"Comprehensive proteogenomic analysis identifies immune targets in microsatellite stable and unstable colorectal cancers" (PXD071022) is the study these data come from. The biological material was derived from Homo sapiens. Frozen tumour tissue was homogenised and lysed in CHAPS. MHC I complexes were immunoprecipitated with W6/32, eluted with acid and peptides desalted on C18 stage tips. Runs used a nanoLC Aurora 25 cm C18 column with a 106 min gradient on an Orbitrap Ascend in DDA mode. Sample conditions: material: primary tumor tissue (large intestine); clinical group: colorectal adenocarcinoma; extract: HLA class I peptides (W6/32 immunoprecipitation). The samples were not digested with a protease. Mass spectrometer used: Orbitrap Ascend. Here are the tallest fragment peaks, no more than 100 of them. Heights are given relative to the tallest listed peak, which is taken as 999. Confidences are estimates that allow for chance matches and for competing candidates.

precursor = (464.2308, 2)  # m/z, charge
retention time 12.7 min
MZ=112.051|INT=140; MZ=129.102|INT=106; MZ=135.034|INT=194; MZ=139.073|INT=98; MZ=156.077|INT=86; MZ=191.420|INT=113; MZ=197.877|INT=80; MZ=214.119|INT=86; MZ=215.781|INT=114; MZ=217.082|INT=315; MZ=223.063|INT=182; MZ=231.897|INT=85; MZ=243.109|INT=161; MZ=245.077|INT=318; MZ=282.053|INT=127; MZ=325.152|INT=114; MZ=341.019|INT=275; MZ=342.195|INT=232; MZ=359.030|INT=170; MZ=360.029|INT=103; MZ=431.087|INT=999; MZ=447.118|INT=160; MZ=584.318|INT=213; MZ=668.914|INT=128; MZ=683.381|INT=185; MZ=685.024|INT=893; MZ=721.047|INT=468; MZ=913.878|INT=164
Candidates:
#1 DEVNVKSH (prob. 95%)
PTMs: none | Elemental formula: C38H62N12O15 | Theoretical neutral mass: 926.4458 Da | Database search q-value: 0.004 | Residues the ladder does not order: D1-E2, N4-K6
Matched peaks: 156.077 y1, 243.109 y2, 584.318 y5, 683.381 y6, 342.195 y6++, 245.077 b2, 217.082 a2